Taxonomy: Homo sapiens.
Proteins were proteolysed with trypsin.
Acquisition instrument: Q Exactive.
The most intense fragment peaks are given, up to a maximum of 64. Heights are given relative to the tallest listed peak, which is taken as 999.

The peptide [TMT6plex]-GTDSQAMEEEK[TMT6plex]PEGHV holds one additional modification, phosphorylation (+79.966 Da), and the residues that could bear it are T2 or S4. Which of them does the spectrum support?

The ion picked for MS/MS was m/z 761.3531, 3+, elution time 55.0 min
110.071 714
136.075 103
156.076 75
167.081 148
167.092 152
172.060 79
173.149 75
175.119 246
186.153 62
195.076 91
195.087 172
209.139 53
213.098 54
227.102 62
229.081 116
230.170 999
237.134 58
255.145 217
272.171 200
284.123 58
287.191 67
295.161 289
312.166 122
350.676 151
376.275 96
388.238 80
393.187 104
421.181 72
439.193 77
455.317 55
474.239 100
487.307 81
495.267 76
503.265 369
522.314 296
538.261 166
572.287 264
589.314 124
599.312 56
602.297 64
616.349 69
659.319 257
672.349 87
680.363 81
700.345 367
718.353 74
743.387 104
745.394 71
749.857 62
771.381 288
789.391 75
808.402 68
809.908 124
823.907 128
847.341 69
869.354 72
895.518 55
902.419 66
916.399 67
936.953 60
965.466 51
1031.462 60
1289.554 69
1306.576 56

The modification is placed on S4, which gives [TMT6plex]-GTDS[Phospho]QAMEEEK[TMT6plex]PEGHV. The observation of b2 at 388.238 and b3 at 503.265 is consistent with S4 and inconsistent with T2.

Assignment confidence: near certain
Fragment ions: {"110.071": "imm H", "230.170": "cleaved tag", "237.134": "y2-18", "255.145": "y2", "284.123": "int(PEG)", "287.191": "b1", "312.166": "y3", "388.238": "b2", "421.181": "int(PEGH)", "503.265": "b3", "538.261": "y5", "572.287": "b4-98", "616.349": "int(EEK[TMT6plex])", "700.345": "b5-98", "745.394": "int(EEEK[TMT6plex])", "771.381": "b6-98", "823.907": "b11-98^2+", "869.354": "b6", "895.518": "y6", "902.419": "b7-98", "936.953": "b13-98^2+", "965.466": "b14-98^2+", "1031.462": "b8-98", "1289.554": "b10-98"}